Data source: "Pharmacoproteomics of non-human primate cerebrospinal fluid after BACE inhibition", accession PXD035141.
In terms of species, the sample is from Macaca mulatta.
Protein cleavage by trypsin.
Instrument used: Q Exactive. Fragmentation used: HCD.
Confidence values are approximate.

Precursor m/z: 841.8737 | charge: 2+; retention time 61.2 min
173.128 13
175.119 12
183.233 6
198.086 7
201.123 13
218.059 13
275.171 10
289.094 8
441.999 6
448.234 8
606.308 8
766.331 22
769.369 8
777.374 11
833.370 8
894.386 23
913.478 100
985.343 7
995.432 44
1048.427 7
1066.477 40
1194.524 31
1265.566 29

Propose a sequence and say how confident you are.
SLGC(cam)AQATQC(cam)ASC(cam)LR
Posterior probability: 0.99

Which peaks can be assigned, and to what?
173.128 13 a2
175.119 12 y1
183.233 6 unassigned
198.086 7 unassigned
201.123 13 b2
218.059 13 internal GC(cam)
275.171 10 unassigned
289.094 8 internal QC(cam)
441.999 6 unassigned
448.234 8 y3
606.308 8 y5
766.331 22 y6
769.369 8 unassigned
777.374 11 unassigned
833.370 8 parent-17^2
894.386 23 y7
913.478 100 unassigned
985.343 7 unassigned
995.432 44 y8
1048.427 7 unassigned
1066.477 40 y9
1194.524 31 y10
1265.566 29 y11

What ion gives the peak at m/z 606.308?
m/z 606.308 represents y5, namely the last 5 residues (ASCLR), charge 1+.